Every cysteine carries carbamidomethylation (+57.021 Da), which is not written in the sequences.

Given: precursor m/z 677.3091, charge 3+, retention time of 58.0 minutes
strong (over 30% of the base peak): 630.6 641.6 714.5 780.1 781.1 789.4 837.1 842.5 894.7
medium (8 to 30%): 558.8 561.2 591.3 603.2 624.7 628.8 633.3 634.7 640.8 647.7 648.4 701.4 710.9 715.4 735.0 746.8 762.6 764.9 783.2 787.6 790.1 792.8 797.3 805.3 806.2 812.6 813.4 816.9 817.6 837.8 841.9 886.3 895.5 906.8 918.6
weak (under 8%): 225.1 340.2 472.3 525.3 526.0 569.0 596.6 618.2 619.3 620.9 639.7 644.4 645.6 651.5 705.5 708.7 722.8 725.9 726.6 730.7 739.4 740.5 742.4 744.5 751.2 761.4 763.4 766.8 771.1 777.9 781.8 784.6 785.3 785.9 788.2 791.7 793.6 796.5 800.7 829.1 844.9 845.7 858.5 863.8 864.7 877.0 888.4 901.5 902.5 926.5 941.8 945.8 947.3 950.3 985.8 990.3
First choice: [Formyl]-ITDNMFCAGYKPDEGKR (confidence 70%); or IT[Formyl]DNMFCAGYKPDEGKR (confidence 10%)
Interpreted peaks for the first candidate:
m/z 701.4: y6+
m/z 561.2: y10++
m/z 640.8: y11++
m/z 714.5: y12++
m/z 780.1: y13++
m/z 837.1: y14++
m/z 894.7: y15++
m/z 630.6: y16+++
m/z 603.2: b5+
m/z 225.1: b2-H2O+
m/z 340.2: b3-H2O+

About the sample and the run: The biological material was derived from Homo sapiens. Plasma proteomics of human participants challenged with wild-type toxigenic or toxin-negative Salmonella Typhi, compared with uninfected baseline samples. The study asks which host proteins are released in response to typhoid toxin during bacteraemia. Conditions of this sample: material: blood plasma, immunodepleted of 14 abundant proteins. Proteins were proteolysed with trypsin. MS instrument: LTQ Orbitrap Elite | fragmentation: CID. Fragments were measured at unit resolution, so match them within 0.5 m/z.